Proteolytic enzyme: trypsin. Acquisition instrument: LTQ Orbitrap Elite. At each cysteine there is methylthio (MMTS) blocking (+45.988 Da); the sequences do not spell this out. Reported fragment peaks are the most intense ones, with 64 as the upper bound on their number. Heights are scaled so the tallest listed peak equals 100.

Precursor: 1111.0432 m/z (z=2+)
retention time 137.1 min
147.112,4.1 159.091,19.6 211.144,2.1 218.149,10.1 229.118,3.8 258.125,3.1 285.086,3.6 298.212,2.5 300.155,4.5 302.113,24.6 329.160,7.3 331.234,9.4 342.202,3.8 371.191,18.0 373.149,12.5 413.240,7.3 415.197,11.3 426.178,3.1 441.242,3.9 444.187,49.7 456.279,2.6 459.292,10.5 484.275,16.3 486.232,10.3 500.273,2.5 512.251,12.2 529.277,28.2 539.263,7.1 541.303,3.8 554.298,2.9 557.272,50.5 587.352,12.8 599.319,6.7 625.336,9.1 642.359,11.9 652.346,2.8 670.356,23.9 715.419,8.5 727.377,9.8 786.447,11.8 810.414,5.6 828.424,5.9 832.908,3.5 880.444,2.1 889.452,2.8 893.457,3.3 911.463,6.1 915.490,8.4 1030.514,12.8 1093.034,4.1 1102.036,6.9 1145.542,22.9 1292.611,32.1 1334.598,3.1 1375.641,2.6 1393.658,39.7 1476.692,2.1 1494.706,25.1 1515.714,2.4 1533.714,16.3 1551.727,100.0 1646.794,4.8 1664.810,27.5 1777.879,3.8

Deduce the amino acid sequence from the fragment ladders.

Precursor m/z 1111.0432 at 2+ works out to 2220.072 Da neutral mass.

Start at 19.018 (water plus a proton) and follow the y series from the C-terminus:
y1 147.112: +128.094 = K
y2 218.149: +71.037 = A
y3 331.234: +113.085 = L/I
y4 459.292: +128.058 = Q
y5 587.352: +128.060 = Q
y7 786.447: +199.095 = perhaps A + Q (order unknown)
y8 915.490: +129.043 = E
y9 1030.514: +115.024 = D
y10 1145.542: +115.028 = a gap consistent with D
y11 1292.611: +147.069 = F
y12 1393.658: +101.047 = T
y13 1494.706: +101.048 = T
y14 1551.727: +57.021 = G
y15 1664.810: +113.083 = L/I
Subtract the last y ion from the whole peptide (MH+): 556.27 = a stretch of undetermined residues

b series from the N-terminal end, starting value H+ (1.007):
b? 329.160: +328.153 = a stretch of undetermined residues
b? 444.187: +115.027 = D
b? 557.272: +113.085 = L/I
b? 670.356: +113.084 = L/I
b? 727.377: +57.021 = G
b? 828.424: +101.047 = T

Reading, N- to C-terminus: {328.153}DLLGTTF{115.028}DE{199.095}QQLAK (unresolved stretches are given as masses). Mass does not tell L from I, so L stands for either.

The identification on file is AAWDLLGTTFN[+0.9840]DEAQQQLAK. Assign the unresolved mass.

AAW weighs 328.154, for the gap of 328.153.
N[+0.9840] weighs 115.027, for the gap of 115.028.
AQ weighs 199.096, for the gap of 199.095.
The peptide's calculated mass is 2220.070 Da.

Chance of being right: 99%
Marked peaks: [(147.112, "y1"), (218.149, "y2"), (331.234, "y3"), (459.292, "y4"), (587.352, "y5"), (786.447, "y7"), (915.490, "y8"), (1030.514, "y9"), (1145.542, "y10"), (1292.611, "y11"), (1393.658, "y12"), (1494.706, "y13"), (1551.727, "y14"), (1664.810, "y15"), (832.908, "y15++"), (889.452, "y16++"), (329.160, "b3"), (444.187, "b4"), (557.272, "b5"), (670.356, "b6"), (727.377, "b7"), (828.424, "b8"), (1375.641, "y12-H2O"), (1476.692, "y13-H2O"), (1533.714, "y14-H2O"), (1646.794, "y15-H2O"), (880.444, "y16-H2O++"), (426.178, "b4-H2O"), (539.263, "b5-H2O"), (652.346, "b6-H2O"), (810.414, "b8-H2O"), (911.463, "b9-H2O"), (529.277, "a5"), (642.359, "a6"), (1102.036, "precursor-H2O++"), (229.118, "DL internal"), (258.125, "AW internal"), (302.113, "WD internal"), (342.202, "DLL internal"), (373.149, "AWD internal"), (415.197, "WDL internal"), (441.242, "QQLA internal"), (486.232, "AWDL internal"), (159.091, "immonium W")]